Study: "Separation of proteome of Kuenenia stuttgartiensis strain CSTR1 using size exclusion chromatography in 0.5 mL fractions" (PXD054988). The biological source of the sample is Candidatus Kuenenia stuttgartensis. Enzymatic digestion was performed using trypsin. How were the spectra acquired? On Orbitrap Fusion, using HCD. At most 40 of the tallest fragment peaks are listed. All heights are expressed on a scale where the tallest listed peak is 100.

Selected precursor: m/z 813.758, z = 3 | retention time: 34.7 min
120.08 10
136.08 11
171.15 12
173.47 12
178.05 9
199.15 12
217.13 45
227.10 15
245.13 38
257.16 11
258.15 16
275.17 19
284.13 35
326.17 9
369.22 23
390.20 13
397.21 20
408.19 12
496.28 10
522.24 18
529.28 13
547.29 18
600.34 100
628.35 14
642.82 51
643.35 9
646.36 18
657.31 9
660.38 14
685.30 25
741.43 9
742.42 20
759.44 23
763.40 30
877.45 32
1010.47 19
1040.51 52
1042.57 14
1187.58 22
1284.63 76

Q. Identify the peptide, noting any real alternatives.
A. {"VVFNSVLPEGIPFYNYPLDQK": "almost certain, 99%"}

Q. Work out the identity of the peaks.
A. imm(F) = 120.08; imm(Y) = 136.08; a2 = 171.15; b2 = 199.15; int(PF-CO) = 217.13; int(PE) = 227.10; int(PF) = 245.13; y2-H2O = 257.16; y2-NH3 = 258.15; y2 = 275.17; int(PEG) = 284.13; int(PLD) = 326.17; y3 = 390.20; int(LPEG) = 397.21; int(PFY) = 408.19; int(PFYN) = 522.24; b5-H2O = 529.28; b5 = 547.29; y5 = 600.34; b6-H2O = 628.35; y10^2 = 642.82; b6 = 646.36; int(PFYNY) = 685.30; b7-H2O = 741.43; b7-NH3 = 742.42; b7 = 759.44; y6 = 763.40; y7 = 877.45; y8 = 1040.51; b10 = 1042.57; y9 = 1187.58; y10 = 1284.63

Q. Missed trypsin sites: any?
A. The peptide contains none.